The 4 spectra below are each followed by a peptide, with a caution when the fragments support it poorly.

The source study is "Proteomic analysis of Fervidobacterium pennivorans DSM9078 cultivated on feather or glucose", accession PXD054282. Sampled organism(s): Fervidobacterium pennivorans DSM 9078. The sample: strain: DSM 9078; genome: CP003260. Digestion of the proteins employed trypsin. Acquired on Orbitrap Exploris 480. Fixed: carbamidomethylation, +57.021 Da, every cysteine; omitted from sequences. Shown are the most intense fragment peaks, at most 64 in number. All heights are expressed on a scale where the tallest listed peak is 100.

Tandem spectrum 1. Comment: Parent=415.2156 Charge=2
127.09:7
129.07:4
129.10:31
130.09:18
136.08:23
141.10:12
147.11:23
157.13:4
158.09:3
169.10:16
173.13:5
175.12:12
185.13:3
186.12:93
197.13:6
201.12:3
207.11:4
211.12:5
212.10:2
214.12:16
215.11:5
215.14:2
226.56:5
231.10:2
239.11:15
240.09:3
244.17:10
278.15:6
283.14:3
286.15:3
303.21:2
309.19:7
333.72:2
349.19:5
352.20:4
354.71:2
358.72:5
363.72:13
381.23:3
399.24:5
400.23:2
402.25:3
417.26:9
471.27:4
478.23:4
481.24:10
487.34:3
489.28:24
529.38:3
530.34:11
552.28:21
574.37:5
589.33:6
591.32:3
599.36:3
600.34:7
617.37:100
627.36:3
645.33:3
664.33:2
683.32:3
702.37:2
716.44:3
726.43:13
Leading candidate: HTIAEMK
Reliability: likely, 75%
Runners-up: HTIEAMK, long shot, 5%
Explained peaks (best match):
mz,ion
129.10,y1-18
130.09,y1-17
147.11,y1
211.12,a2
239.11,b2
278.15,y2
352.20,b3
478.23,y4
552.28,b5
591.32,y5
683.32,b6

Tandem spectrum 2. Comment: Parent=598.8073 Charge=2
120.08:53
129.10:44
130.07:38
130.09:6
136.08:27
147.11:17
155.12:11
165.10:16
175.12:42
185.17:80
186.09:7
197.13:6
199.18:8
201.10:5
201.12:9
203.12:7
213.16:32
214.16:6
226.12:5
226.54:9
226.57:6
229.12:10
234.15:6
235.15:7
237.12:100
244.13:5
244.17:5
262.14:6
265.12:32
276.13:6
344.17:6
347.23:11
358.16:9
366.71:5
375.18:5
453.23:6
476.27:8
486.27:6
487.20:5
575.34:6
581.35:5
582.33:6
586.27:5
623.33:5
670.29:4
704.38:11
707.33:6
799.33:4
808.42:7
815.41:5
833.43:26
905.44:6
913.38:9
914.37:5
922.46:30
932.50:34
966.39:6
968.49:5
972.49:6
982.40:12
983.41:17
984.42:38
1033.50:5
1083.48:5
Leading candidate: TYVEEVELSK
Reliability: near certain, 99%
Modified residues: none | Mass error: +2.3 ppm | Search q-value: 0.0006 | Peptide ends: one end was not made by the enzyme
Explained peaks:
mz,ion
129.10,y1-18
130.09,y1-17
136.08,immonium Y
147.11,y1
234.15,y2
237.12,a2
265.12,b2
347.23,y3
358.16,VEE internal
476.27,y4
487.20,EEVE internal
575.34,y5
704.38,y6
815.41,y7-18
833.43,y7
932.50,y8

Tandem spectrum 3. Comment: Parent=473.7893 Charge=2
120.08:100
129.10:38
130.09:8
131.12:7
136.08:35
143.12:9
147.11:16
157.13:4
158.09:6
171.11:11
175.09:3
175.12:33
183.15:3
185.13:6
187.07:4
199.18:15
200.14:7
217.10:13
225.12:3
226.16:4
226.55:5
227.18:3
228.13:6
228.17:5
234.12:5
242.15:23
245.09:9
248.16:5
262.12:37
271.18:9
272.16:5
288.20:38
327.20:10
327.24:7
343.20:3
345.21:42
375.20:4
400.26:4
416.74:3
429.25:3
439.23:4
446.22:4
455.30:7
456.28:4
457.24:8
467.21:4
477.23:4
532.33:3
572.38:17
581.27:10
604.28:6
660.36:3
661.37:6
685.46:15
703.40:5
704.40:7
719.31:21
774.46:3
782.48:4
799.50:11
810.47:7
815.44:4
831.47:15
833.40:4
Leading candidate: FNIVKPTK
Reliability: near certain, 99%
Modified residues: none | Mass error: -0.7 ppm | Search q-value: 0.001 | Peptide ends: one end was not made by the enzyme
Explained peaks:
mz,ion
120.08,immonium F
129.10,y1-18
130.09,y1-17
147.11,y1
200.14,NI-28 internal
226.16,KP internal
228.13,NI internal
228.17,VK internal
234.12,a2
245.09,b2-17
248.16,y2
262.12,b2
327.20,y3-18
345.21,y3
375.20,b3
400.26,y7^2
455.30,y4-18
456.28,y4-17
457.24,b4-17
572.38,y5
685.46,y6
782.48,y7-17
799.50,y7

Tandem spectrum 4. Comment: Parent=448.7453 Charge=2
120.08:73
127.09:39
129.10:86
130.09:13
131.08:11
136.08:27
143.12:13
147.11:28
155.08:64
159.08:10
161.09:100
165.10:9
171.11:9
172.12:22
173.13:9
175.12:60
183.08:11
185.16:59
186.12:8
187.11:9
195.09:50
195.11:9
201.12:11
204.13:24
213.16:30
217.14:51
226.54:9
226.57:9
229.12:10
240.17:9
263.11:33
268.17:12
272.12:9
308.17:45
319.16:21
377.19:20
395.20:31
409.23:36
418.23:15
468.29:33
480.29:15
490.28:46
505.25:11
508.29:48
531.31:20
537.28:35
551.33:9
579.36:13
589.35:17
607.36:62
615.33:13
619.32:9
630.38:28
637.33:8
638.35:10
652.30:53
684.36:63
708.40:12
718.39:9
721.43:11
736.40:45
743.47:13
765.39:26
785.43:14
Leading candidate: GHLSLVEAA
Reliability: near certain, 99%
Modified residues: none | Mass error: -0.3 ppm | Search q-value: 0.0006 | Peptide ends: one end was not made by the enzyme
Explained peaks:
mz,ion
161.09,y2
195.09,b2
272.12,y3-18
308.17,b3
377.19,b4-18
395.20,b4
480.29,a5
490.28,b5-18
508.29,b5
579.36,a6
589.35,b6-18
607.36,b6
718.39,b7-18
736.40,b7